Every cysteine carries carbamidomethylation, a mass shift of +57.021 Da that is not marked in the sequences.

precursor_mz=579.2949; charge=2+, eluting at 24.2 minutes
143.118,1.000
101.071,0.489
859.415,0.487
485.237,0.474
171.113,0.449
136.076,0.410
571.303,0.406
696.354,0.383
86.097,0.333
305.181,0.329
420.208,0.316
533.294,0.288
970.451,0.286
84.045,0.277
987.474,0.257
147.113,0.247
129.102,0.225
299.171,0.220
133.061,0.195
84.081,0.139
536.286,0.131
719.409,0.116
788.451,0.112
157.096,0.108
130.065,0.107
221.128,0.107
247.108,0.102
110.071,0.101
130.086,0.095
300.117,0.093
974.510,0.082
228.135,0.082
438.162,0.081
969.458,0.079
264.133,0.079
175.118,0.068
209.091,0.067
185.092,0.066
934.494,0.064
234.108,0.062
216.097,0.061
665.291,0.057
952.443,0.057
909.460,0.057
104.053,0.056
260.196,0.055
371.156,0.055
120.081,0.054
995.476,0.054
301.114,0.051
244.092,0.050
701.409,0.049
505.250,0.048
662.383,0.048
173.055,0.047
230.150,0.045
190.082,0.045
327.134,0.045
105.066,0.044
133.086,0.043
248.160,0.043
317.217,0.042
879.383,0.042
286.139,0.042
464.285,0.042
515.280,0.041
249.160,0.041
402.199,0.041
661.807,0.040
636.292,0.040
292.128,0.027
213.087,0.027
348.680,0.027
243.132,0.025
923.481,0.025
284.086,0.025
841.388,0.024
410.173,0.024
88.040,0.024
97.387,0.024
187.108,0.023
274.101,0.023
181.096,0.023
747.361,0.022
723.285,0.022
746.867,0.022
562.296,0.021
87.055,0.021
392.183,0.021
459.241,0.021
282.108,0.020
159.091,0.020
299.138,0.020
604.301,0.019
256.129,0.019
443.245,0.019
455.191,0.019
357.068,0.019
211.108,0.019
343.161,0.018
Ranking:
1. AVQYYLDGTK (prob. 0.99)
PTMs: none
Calculated monoisotopic mass: 1156.5764 Da
Mass error: -1.0 ppm
Matched intensity: 67%
Cleavages seen: 8 of 9
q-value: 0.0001
From protein: Uncharacterized protein (NEZAVI_LOCUS5297, A0A9P0H4W3)
Observed mass: 1156.575 Da
Explained peaks: 143.118 a2, 101.071 Q immonium, 859.415 y7, 485.237 y8-H2O^2, 171.113 b2, 136.076 Y immonium, 696.354 y6, 86.097 L/I immonium, 305.181 y3, 420.208 y4, 533.294 y5, 970.451 y8-NH3, 84.045 Q-NH3 immonium, 987.474 y8, 147.113 y1, 129.102 y1-H2O, 299.171 b3, 84.081 K-NH3 immonium, 130.086 y1-NH3, 228.135 int(VQ), 969.458 y8-H2O, 264.133 int(QY-CO), 173.055 int(DG), 230.150 y2-H2O, 327.134 int(YY), 248.160 y2, 286.139 int(LDG), 515.280 y5-H2O, 402.199 y4-H2O, 292.128 int(QY), 348.680 y6^2, 88.040 D immonium, 274.101 int(DGT), 392.183 int(YLD), 299.138 int(YY-CO), 455.191 int(QYY)

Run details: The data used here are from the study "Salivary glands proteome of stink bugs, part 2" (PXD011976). The material is from Nezara viridula. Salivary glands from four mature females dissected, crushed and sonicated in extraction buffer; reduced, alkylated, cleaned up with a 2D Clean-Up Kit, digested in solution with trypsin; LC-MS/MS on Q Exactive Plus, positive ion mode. The sample: material: salivary glands; sex and stage: mature female; extract: soluble protein extract, trypsin digest. Protease: trypsin. Recorded on Q Exactive Plus.